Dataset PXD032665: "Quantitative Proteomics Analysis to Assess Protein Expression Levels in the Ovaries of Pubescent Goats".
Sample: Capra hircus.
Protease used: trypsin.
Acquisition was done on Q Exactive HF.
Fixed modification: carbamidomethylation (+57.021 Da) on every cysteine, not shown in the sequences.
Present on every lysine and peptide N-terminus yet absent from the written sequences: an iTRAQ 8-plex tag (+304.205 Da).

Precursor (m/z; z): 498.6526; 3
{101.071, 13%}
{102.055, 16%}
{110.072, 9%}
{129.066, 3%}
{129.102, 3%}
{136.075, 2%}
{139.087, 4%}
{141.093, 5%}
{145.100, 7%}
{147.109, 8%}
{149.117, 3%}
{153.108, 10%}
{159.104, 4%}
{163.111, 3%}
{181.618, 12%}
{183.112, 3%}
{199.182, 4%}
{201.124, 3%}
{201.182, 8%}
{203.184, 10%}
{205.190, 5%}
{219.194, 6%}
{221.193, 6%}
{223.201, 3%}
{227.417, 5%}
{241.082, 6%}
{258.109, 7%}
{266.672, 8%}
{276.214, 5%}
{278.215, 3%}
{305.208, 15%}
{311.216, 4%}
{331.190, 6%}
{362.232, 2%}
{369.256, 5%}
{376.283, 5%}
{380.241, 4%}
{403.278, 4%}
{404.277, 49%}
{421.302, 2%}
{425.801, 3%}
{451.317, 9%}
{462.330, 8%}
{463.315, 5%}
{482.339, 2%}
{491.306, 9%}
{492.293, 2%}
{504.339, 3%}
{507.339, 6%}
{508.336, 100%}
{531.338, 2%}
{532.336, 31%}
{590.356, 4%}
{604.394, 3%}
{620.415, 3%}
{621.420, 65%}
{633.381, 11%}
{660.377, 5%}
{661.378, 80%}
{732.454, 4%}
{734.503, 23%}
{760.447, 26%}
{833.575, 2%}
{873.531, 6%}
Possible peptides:
1) LNEVIGLK | 0.90
2) LNEVILGK | 0.05
The order of two neighbouring residues is in doubt.
Mass error: -5.3 ppm | Backbone bonds with an ion: 5 of 7 | Organism: Capra hircus | Neutral mass: 1492.936 Da
What each peak is, assuming the first: 102.055: immonium E, 311.216: y3^2, 451.317: y1, 504.339: a2, 532.336: b2, 604.394: y3-NH3, 621.420: y3, 633.381: a3, 661.378: b3, 732.454: a4, 734.503: y4, 760.447: b4, 833.575: y5, 873.531: b5